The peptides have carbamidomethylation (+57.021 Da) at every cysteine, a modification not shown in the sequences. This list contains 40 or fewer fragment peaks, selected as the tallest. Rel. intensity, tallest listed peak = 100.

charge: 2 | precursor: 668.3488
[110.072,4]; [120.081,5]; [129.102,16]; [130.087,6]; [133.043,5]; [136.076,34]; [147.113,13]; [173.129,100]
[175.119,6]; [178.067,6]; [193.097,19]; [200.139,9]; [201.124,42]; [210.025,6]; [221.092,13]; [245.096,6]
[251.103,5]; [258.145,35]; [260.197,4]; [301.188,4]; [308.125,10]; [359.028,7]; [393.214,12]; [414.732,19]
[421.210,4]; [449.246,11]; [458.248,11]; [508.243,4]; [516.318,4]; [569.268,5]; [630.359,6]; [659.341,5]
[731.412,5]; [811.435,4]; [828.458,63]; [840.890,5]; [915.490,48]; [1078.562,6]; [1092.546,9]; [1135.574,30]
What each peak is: 129.102 [y1-H2O+], 130.087 [y1-NH3+], 136.076 [imm Y], 147.113 [y1+], 173.129 [a2+], 193.097 [GY-CO internal], 201.124 [b2+], 221.092 [GY internal], 251.103 [YS internal], 258.145 [b3+], 260.197 [y2+], 308.125 [GYS internal], 393.214 [a4+], 414.732 [y7++], 421.210 [b4+], 449.246 [y8-H2O++], 458.248 [y8++], 508.243 [b5+], 516.318 [y4+], 569.268 [PTNQQ internal], 630.359 [y5+], 659.341 [precursor-H2O++], 731.412 [y6+], 811.435 [y7-NH3+], 828.458 [y7+], 915.490 [y8+], 1078.562 [y9+], 1135.574 [y10+]
Top hit: SLGYSPTNQQLK
Conf.: 0.99
Modifications: none | Formula: C58H94N16O20 | Intensity explained: 88% | Bond coverage: 9 of 11 | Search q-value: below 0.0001 | Source protein: Calmodulin (Esi_0271_0046, D8LJU6) | Observed mass: 1334.683 Da | Order not fixed by the main ion series: S1-L2

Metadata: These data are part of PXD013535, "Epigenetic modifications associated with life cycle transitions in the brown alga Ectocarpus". The biological material was derived from Ectocarpus siliculosus. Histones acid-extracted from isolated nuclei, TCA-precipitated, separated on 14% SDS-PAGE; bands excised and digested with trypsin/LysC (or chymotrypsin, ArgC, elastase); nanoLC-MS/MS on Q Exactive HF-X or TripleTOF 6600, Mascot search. Enzyme used for proteolysis: trypsin. MS instrument: Q Exactive HF-X | fragmentation: HCD.